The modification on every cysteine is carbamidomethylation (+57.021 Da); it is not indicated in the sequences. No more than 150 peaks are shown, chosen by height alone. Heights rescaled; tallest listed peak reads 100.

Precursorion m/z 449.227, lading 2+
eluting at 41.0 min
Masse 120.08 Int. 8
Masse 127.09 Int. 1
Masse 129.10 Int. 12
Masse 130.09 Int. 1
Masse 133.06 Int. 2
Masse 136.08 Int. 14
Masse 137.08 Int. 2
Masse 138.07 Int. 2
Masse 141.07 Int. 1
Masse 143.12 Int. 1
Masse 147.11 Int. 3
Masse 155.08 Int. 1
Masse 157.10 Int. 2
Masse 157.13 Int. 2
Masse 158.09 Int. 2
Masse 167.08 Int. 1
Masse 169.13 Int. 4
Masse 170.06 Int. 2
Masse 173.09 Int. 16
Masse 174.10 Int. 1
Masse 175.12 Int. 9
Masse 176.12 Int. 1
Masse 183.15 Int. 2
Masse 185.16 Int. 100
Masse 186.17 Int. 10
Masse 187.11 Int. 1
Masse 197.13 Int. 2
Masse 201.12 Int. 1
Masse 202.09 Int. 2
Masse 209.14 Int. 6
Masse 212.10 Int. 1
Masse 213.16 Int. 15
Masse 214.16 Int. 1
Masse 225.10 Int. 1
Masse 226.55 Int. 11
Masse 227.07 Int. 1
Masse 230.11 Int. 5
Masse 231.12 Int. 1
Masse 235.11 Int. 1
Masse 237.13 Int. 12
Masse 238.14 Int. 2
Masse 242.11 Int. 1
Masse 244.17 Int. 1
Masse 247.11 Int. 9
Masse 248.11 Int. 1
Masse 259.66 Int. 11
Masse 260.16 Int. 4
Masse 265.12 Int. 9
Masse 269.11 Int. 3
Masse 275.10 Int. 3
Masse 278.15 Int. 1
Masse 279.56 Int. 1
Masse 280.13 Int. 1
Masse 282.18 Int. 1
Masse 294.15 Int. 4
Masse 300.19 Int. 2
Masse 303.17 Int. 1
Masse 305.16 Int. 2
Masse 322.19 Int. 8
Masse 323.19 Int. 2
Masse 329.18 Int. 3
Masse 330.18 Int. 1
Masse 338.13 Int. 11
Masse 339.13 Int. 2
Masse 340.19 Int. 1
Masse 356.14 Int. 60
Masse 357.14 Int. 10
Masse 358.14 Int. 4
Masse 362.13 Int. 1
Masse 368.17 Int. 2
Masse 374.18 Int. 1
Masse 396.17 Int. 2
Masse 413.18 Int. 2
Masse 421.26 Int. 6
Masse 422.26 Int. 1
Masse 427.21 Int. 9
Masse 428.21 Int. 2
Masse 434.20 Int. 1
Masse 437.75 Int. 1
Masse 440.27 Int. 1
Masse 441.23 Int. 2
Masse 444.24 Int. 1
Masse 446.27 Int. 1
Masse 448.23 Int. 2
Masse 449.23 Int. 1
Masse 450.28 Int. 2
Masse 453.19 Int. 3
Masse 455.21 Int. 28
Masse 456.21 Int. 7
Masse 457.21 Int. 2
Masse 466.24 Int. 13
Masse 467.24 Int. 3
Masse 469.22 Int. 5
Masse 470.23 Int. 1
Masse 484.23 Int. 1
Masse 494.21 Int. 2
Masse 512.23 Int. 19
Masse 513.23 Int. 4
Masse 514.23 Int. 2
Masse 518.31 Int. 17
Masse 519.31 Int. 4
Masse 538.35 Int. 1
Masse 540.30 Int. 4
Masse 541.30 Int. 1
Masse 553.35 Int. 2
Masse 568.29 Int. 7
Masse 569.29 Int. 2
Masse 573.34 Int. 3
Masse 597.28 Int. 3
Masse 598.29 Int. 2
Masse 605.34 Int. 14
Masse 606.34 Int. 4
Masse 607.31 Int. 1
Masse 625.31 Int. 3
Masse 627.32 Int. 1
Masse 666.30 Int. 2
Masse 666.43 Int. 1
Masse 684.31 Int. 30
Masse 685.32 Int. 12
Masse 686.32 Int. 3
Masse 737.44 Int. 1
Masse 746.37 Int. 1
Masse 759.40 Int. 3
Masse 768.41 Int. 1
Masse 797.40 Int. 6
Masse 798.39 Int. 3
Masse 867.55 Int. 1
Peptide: EYSPVFR
Match confidence: confident
Modified residues: none; Formula: C42H60N10O12; Theoretical neutral mass: 896.4392 Da; Source protein: Nucleoside-diphosphate sugar epimerase (Ferpe_1332, H9UD16); Protein positions: 18-24; Protein's organism: Fervidobacterium pennivorans; Precursor neutral mass: 896.439 Da
Peaks accounted for:
120.08	Imm-F
136.08	Imm-Y
137.08	Imm-Y M+1
158.09	y(1)-17
175.12	y(1)
176.12	y(1) M+1
259.66	y(4)^2
260.16	y(4)^2 M+1
265.12	a(2)
275.10	b(2)-18
303.17	y(5)^2
305.16	y(2)-17
322.19	y(2)
323.19	y(2) M+1
362.13	b(3)-18
421.26	y(3)
422.26	y(3) M+1
449.23	p^2
518.31	y(4)
519.31	y(4) M+1
605.34	y(5)
606.34	y(5) M+1
768.41	y(6)

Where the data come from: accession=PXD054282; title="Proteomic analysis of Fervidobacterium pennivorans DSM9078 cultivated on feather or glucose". Derived from Fervidobacterium pennivorans DSM 9078. The proteins had been digested by trypsin. MS used: Orbitrap Exploris 480.